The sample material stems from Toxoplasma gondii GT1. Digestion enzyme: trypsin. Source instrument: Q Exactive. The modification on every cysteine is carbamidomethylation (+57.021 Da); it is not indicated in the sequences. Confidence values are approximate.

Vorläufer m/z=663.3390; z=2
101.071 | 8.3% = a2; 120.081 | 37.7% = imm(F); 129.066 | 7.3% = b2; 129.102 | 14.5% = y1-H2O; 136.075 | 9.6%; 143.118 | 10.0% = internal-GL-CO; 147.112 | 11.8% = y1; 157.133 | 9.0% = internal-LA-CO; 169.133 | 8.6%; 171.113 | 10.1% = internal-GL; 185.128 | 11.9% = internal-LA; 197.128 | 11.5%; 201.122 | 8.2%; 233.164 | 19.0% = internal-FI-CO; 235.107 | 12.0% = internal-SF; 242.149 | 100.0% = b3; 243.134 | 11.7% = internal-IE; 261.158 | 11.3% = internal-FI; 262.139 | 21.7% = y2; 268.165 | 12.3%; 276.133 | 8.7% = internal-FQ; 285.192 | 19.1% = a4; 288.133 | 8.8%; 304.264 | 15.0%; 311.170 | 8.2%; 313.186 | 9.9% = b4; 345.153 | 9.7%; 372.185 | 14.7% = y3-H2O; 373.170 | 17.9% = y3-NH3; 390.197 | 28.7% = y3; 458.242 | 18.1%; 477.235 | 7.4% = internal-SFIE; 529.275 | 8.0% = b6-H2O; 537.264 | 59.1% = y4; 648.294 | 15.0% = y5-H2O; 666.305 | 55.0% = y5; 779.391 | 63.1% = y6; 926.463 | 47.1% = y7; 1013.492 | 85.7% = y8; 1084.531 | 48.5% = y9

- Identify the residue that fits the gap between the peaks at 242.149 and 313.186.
  The interval measures 71.037 and matches alanine (A), residue mass 71.037.

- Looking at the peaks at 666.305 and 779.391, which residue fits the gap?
  The step is 113.086; leucine or isoleucine (L/I) has residue mass 113.084 and matches it.

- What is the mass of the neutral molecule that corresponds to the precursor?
  The m/z less the proton mass (1.00728), all multiplied by 2, is 1324.663 Da.

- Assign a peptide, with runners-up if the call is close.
  AGLASFIEFQDK
Match probability: 99%

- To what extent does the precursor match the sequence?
  Since the calculated m/z is 663.3404, the error works out to -2.2 ppm.

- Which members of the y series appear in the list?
  y1, y2, y3, y4, y5, y6, y7, y8 and y9.

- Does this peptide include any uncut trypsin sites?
  There are none.

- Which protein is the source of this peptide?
  phenylalanine--tRNA ligase (TGGT1_306960, S7USY3), residues 122 to 133.